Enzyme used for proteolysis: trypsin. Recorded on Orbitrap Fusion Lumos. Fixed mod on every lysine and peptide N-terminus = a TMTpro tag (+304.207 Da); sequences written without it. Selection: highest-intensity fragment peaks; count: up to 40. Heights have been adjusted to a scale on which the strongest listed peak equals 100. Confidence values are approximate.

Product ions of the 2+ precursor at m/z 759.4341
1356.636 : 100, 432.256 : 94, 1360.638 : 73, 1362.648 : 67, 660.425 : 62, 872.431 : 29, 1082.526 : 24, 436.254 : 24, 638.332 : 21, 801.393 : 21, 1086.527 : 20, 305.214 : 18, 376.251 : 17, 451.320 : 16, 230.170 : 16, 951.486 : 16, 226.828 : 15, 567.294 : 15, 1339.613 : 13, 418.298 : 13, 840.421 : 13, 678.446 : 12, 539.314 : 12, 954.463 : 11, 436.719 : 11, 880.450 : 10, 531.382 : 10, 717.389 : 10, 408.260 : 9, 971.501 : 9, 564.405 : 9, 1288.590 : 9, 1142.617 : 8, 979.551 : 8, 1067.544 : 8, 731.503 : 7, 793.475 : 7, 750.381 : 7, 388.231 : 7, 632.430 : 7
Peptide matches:
1. AYWN[+0.9840]NLK: probable
Elemental formula: C59[13C]14H110N12[15N]4O18
Theoretical neutral mass: 1516.8535 Da
Error: +0.1 ppm
Intensity explained: 16%
Bond coverage: 6 of 6
Precursor neutral mass: 1516.854 Da
Stretches of unproven order: none
Labelled peaks: intact tag at 305.214 | b1 at 376.251 | y1 at 451.320 | b2 at 539.314 | y2 at 564.405 | y3 at 678.446 | y4 at 793.475 | b4 at 840.421 | b5 at 954.463 | y5 at 979.551 | b6 at 1067.544 | y6 at 1142.617